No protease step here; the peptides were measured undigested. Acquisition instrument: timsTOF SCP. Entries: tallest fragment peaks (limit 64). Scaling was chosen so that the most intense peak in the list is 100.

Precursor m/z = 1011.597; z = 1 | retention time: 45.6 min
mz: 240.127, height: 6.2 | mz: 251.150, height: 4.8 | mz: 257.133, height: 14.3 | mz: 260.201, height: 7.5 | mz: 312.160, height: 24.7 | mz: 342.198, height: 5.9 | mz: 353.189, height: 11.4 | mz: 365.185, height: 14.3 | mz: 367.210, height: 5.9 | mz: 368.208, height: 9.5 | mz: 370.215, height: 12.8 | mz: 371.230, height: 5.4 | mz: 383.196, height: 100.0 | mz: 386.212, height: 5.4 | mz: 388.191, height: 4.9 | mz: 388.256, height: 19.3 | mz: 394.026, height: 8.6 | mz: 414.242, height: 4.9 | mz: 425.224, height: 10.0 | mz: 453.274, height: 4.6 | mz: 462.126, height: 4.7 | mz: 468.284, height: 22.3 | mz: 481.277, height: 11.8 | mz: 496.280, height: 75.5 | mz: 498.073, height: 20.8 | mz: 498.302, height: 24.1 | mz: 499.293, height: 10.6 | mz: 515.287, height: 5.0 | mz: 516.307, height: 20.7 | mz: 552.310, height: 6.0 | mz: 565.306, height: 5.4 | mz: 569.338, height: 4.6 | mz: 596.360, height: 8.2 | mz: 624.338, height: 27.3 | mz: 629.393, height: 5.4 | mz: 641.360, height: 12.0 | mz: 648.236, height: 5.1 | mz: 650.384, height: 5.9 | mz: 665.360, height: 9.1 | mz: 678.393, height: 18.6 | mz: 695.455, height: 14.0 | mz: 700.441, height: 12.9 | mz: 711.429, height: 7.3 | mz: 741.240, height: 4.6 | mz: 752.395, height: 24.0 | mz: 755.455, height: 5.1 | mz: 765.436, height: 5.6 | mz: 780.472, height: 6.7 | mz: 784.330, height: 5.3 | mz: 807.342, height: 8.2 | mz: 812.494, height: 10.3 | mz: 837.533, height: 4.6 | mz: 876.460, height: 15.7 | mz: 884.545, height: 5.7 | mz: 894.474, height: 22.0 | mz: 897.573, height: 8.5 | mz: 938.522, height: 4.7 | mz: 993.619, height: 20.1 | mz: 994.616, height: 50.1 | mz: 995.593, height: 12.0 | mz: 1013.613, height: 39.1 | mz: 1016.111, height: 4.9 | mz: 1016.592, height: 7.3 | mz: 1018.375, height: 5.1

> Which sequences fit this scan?
- [Gln->pyro-Glu]-QVTALQQKI (0.99)

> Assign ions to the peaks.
[(260.201, "y2"), (312.160, "b3"), (365.185, "b4-H2O"), (370.215, "internal-LQQ"), (383.196, "b4"), (388.256, "y3"), (414.242, "internal-TALQ"), (468.284, "a5"), (496.280, "b5"), (498.302, "y4-H2O"), (499.293, "y4-NH3"), (516.307, "y4"), (624.338, "b6"), (629.393, "y5"), (700.441, "y6"), (752.395, "b7")]